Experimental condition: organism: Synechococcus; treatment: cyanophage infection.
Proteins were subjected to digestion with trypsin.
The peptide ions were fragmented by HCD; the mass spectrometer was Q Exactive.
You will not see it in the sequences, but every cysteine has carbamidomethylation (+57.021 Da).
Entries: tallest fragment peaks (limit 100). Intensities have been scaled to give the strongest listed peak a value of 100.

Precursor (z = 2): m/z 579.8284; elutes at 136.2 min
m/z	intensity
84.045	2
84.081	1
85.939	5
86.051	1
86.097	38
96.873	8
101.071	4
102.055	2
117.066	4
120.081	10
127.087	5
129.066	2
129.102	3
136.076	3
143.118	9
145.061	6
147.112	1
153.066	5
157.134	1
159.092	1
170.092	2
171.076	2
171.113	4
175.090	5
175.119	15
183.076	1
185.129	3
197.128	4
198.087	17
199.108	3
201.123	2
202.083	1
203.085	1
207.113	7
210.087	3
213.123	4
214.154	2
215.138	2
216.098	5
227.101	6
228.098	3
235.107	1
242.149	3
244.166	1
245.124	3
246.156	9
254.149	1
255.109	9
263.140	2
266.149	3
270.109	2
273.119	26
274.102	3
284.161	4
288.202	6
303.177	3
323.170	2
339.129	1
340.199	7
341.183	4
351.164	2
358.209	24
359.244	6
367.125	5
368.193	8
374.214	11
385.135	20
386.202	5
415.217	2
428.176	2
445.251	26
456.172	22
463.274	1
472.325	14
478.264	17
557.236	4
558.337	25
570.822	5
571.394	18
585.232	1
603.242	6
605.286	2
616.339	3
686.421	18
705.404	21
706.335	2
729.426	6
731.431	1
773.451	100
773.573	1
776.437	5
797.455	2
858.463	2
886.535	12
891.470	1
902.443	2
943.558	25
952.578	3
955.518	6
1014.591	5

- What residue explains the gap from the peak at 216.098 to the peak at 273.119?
  Difference 57.021, in line with glycine (G) (residue mass 57.021).

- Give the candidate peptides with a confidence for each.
  GSAGISDVLIAR
Probability: 0.99

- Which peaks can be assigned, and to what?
  86.097 L/I immonium, 101.071 internal AG-28, 117.066 a2, 129.066 internal AG, 143.118 internal GI-28, 145.061 b2, 157.134 internal IA-28, 171.113 internal GI, 175.119 y1, 185.129 internal IA, 198.087 b3-18, 201.123 internal IS, 216.098 b3, 242.149 internal AGI, 245.124 a4, 246.156 y2, 255.109 b4-18, 273.119 b4, 358.209 a5, 359.244 y3, 368.193 b5-18, 386.202 b5, 415.217 internal ISDV, 463.274 y9-18^2, 472.325 y4, 570.822 parent-18^2, 571.394 y5, 686.421 y6, 773.451 y7, 886.535 y8, 943.558 y9, 1014.591 y10